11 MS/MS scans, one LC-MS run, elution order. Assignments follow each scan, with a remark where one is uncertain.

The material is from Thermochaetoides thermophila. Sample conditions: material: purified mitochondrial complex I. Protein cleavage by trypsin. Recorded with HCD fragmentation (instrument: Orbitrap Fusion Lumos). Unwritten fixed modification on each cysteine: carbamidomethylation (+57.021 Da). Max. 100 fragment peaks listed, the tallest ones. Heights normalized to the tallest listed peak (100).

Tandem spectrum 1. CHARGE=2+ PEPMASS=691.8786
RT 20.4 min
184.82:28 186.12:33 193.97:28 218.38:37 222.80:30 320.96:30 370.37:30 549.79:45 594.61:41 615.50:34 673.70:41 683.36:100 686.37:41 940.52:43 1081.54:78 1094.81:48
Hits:
1. VGKPSEVSRPGNR	highly likely
Mods: none
Order not fixed by the main ion series: V1-K3, P4-V7, S8-R9, P10-R13
Ion assignments:
- GK internal, 186.12
- y10^2+, 549.79
- precursor-17^2+, 683.36
- y6, 686.37
- b9, 940.52
- y10-17, 1081.54

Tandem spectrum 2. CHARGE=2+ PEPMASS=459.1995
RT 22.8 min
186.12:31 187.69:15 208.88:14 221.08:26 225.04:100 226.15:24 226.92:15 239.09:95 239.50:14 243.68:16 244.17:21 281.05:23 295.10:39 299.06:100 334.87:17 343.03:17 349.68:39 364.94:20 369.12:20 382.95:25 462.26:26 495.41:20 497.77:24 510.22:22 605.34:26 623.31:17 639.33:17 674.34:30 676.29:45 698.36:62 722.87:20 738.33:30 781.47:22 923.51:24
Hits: no confident match

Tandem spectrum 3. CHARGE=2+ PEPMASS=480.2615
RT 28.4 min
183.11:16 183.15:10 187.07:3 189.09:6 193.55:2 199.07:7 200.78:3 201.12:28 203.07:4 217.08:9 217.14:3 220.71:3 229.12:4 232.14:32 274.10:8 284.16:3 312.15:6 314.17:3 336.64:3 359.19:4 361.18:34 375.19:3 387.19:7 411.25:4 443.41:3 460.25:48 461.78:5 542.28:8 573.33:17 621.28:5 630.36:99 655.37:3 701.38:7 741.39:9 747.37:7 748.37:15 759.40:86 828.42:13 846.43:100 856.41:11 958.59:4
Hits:
1. LSELPSASR	more likely than not
Ion assignments:
- b2-18, 183.11
- SE-28 internal, 189.09
- SE-18 internal, 199.07
- b2, 201.12
- SE internal, 217.08
- b3-18, 312.15
- y6, 630.36
- y7-18, 741.39
- y7, 759.40
- y8-18, 828.42
- y8, 846.43

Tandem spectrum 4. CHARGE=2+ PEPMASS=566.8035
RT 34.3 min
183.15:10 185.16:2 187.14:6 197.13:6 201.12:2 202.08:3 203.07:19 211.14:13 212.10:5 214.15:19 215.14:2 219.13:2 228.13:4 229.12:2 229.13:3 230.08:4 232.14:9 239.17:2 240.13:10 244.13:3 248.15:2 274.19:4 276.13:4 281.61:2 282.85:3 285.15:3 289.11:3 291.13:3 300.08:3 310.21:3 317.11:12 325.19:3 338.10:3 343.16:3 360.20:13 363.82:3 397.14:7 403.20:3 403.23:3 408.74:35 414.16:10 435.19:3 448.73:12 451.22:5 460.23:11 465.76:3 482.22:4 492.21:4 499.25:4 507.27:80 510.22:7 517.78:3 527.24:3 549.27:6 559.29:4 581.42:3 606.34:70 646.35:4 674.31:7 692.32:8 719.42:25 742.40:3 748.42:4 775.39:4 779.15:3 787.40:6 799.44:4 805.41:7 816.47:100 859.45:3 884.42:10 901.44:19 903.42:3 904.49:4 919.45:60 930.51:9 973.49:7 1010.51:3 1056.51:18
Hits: no confident match
Some peaks fit a peptide that may have been co-isolated: SDNPLVFQGR, 2+, precursor 566.79. Ions: b2 203.07, y2 232.14, b3 317.11, y3 360.20, b4 414.16, y4 507.27, b5 527.24, y5 606.34, y6 719.42, y7 816.47, b8 901.44, y8 930.51

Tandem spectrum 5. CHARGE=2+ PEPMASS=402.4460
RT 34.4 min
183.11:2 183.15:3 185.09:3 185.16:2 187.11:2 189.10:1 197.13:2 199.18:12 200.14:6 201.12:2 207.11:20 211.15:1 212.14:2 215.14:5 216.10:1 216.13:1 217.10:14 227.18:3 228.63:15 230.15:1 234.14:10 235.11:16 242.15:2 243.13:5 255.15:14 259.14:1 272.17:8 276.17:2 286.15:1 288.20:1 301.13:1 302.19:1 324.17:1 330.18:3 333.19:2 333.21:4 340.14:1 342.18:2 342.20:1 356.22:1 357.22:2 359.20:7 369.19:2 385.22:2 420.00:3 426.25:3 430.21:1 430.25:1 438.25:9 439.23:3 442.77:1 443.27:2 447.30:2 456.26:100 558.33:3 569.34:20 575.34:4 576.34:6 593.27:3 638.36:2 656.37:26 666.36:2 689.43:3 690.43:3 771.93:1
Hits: unknown

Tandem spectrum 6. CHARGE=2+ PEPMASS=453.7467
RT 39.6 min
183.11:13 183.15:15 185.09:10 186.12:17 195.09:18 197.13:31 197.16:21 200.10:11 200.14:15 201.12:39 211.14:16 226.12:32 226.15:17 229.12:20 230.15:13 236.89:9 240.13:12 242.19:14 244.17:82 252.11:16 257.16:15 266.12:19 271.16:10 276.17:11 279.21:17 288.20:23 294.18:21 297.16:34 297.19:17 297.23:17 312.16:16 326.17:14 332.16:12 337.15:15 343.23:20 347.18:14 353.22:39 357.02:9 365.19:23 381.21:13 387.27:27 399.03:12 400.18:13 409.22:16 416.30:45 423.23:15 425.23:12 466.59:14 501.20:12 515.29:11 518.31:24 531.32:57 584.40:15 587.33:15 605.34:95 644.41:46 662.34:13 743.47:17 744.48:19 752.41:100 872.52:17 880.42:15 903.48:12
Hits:
1. GPFSMIVR	highly likely
Mods: none
Order not fixed by the main ion series: I6-R8
Ion assignments:
- y2-17, 257.16
- PFS internal, 332.16
- y3, 387.27
- y7^2+, 425.23
- y4, 518.31
- y5-18, 587.33
- y5, 605.34
- y6, 752.41

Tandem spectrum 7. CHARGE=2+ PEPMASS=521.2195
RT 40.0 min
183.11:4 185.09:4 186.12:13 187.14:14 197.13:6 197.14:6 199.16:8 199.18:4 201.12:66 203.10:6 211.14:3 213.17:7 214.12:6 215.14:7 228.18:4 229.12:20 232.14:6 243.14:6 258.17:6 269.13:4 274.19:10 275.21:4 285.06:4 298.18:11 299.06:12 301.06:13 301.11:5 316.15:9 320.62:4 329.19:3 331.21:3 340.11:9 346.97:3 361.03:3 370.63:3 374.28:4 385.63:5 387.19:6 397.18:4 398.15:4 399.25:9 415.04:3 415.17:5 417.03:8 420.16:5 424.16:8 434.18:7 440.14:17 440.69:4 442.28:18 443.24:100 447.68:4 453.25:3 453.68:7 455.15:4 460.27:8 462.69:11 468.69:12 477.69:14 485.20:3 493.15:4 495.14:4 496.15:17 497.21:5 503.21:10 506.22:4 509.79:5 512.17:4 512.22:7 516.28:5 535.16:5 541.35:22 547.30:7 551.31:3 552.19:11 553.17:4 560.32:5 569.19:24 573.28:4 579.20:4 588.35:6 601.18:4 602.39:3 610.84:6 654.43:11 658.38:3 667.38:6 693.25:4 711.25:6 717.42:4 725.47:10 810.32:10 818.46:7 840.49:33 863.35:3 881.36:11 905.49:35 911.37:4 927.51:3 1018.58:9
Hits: no confident match

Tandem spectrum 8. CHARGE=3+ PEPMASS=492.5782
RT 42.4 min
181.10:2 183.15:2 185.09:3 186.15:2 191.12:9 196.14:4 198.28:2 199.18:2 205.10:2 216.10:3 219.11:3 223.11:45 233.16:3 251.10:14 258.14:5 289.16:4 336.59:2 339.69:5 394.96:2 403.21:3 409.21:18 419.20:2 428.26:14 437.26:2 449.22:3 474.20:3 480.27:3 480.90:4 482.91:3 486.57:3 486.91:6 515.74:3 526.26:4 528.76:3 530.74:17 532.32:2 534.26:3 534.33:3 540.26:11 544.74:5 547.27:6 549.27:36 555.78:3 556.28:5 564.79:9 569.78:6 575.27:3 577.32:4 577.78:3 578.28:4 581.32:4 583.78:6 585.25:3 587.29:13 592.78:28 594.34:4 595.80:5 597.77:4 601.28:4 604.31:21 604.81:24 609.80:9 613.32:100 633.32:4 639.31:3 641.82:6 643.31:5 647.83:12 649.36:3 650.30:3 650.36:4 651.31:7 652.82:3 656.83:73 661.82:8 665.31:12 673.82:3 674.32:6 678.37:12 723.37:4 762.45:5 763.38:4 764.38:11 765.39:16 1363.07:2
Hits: none found

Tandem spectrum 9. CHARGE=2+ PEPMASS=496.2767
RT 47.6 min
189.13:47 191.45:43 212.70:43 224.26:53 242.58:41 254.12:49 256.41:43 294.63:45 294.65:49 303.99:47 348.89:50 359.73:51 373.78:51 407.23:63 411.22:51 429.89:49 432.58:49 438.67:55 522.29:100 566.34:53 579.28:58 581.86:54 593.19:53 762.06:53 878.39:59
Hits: unassigned

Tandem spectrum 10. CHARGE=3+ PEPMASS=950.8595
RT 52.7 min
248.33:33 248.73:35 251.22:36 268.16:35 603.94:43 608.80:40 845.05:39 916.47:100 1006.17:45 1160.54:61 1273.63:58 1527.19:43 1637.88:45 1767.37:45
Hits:
1. KLSLGIALMGNPAVVLLDEPSSGLDAAAK	about even
Ion assignments:
- PAV internal, 268.16
- y10, 916.47
- y12, 1160.54
- y13, 1273.63
- y17-18, 1637.88

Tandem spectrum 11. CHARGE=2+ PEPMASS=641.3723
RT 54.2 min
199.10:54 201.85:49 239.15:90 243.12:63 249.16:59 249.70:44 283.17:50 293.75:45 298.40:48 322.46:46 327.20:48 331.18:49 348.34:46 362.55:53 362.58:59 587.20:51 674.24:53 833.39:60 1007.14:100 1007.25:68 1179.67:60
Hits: unidentified